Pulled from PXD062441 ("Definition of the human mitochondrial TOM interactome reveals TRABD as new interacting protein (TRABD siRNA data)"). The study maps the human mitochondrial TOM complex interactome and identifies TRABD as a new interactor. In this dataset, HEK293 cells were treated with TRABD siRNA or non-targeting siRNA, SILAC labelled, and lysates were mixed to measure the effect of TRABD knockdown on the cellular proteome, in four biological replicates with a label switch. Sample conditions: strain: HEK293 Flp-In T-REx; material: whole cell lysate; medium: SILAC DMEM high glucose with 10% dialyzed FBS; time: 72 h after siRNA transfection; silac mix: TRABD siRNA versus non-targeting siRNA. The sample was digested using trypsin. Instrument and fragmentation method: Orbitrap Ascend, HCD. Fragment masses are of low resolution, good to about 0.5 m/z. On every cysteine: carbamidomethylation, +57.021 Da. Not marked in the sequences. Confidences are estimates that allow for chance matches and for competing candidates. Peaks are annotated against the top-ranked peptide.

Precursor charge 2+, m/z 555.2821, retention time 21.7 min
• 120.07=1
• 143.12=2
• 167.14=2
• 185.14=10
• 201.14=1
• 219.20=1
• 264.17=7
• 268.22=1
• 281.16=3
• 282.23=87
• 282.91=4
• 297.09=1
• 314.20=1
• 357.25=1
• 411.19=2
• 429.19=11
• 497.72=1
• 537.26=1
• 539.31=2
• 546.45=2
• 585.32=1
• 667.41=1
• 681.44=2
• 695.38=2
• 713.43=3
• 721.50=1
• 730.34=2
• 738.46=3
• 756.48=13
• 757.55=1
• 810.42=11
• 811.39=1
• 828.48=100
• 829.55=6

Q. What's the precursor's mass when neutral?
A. It comes to 1108.550 Da, via (m/z − 1.00728) × 2.

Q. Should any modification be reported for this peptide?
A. Yes, a heavy SILAC label on R1 and a heavy SILAC label on R9.

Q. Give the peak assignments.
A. 185.14 [y1], 282.23 [y2], 429.19 [b3], 585.32 [b5], 713.43 [b6], 828.48 [b7], 167.14 [y1-H2O], 264.17 [y2-H2O], 810.42 [b7-H2O], 829.55 [b7 M+1]

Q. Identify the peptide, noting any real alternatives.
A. R[Label:13C(6)15N(4)]FDGVQDPR[Label:13C(6)15N(4)]
How sure: 99%